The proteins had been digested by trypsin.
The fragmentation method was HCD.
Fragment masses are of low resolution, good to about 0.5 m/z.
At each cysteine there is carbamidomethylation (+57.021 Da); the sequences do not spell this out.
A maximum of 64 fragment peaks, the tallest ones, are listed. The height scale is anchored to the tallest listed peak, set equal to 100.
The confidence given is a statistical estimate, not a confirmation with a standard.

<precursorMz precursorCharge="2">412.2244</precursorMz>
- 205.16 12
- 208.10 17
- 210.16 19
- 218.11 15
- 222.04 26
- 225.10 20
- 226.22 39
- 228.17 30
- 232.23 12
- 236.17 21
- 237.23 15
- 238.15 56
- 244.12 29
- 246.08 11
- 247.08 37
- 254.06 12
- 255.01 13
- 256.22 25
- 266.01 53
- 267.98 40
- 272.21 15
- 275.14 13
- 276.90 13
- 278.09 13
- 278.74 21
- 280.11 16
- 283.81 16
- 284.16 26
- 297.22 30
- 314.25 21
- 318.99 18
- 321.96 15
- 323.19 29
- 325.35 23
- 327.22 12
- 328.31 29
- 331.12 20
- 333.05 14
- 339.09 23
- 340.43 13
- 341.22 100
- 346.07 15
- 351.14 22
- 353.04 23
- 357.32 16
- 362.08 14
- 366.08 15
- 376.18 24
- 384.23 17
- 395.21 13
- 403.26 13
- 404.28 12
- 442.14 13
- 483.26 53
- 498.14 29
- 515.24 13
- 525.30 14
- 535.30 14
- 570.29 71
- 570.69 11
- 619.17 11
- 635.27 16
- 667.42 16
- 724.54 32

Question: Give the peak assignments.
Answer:
218.11: y2 +AK
346.07: y3 +Q
483.26: y4 +H
570.29: y5 +S
667.42: y6 +P
724.54: y7 +G
254.06: b3 +VGP
341.22: b4 +S
236.17: b3-H2O
323.19: b4-H2O
226.22: a3
403.26: precursor-H2O++

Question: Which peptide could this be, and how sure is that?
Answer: VGPSHQAK, 0.98

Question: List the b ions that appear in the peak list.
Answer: b3 and b4.